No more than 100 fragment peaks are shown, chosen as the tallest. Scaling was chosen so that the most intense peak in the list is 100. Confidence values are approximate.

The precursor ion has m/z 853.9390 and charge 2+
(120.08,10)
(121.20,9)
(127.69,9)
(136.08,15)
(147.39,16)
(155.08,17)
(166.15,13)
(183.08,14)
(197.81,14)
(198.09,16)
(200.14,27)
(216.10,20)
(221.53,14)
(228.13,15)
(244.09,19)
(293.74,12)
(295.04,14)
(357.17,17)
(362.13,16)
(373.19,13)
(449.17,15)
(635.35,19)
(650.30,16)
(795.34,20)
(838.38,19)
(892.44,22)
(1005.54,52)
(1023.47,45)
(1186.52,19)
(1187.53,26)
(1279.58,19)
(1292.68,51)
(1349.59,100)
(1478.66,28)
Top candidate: QASQSSLLEQFAAQAK, 0.90
Modifications: none
Elemental formula: C73H119N21O26
Mass error: -0.0 ppm
Explained intensity: 26%
Bond coverage: 4 of 15
Neutral mass: 1705.863 Da
Interpreted peaks: y9 1005.54, y12 1292.68, y2-H2O 200.14, y8 892.44, y6 635.35, b2-NH3 183.08, imm F 120.08

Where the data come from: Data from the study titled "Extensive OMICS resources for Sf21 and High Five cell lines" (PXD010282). The study's record names Spodoptera frugiperda and Trichoplusia ni. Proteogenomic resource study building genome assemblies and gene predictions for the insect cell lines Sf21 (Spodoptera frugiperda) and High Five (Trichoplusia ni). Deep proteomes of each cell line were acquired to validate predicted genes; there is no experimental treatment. Experimental condition: strain: High Five; material: cells; extract: tryptic peptides, high pH reversed-phase prefractionated; method: MaxQuant Andromeda peak list, HCD FTMS. Proteins were subjected to digestion with trypsin. Note that fragments of known charge are reported as if singly charged.